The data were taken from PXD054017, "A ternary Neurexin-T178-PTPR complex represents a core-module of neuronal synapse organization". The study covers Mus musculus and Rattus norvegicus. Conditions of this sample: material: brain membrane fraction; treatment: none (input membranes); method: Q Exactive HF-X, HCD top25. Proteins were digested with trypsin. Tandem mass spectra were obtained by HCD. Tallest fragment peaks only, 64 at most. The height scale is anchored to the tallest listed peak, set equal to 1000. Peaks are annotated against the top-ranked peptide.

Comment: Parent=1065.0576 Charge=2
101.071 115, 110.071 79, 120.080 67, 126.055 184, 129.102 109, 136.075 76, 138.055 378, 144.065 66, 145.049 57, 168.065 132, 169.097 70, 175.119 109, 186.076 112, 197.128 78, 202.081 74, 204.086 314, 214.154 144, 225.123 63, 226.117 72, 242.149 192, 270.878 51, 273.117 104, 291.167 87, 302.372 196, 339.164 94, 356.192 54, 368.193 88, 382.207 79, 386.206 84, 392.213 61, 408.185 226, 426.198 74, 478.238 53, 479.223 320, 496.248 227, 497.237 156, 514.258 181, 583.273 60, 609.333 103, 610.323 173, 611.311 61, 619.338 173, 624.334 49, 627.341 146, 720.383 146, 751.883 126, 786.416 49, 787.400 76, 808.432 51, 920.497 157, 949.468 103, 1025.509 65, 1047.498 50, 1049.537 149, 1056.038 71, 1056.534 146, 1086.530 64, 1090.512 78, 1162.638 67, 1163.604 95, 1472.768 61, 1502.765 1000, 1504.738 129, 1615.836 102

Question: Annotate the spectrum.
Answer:
* 291.167 = y3
* 392.213 = y4
* 619.338 = y7
* 720.383 = y8
* 920.497 = y10
* 1049.537 = y11
* 1162.638 = y12
* 1502.765 = y15
* 751.883 = y15^2+
* 1615.836 = y16
* 808.432 = y16^2+
* 242.149 = b2
* 356.192 = b3
* 514.258 = b5
* 627.341 = b6
* 129.102 = y1-18
* 225.123 = b2-17
* 339.164 = b3-17
* 426.198 = b4-17
* 496.248 = b5-18
* 497.237 = b5-17
* 609.333 = b6-18
* 610.323 = b6-17
* 949.468 = b9-18
* 101.071 = a1
* 214.154 = a2
* 1056.038 = p-18^2+
* 1056.534 = p-17^2+
* 202.081 = internal NS
* 226.117 = internal PQ
* 273.117 = internal NSA
* 386.206 = internal LNSA
* 583.273 = internal PQDIE

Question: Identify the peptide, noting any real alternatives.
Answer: QLNSALPQDIESLTGGLTGSK, near certain, 99%

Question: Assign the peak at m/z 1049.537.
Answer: m/z 1049.537 corresponds to y11, i.e. the last 11 residues (ESLTGGLTGSK), charge 1+.

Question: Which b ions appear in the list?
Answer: b2, b3, b5 and b6.

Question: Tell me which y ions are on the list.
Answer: y3, y4, y7, y8, y10, y11, y12, y15 and y16.

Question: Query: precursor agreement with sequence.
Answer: The theoretical m/z is 1065.0579, which gives an error of -0.2 ppm.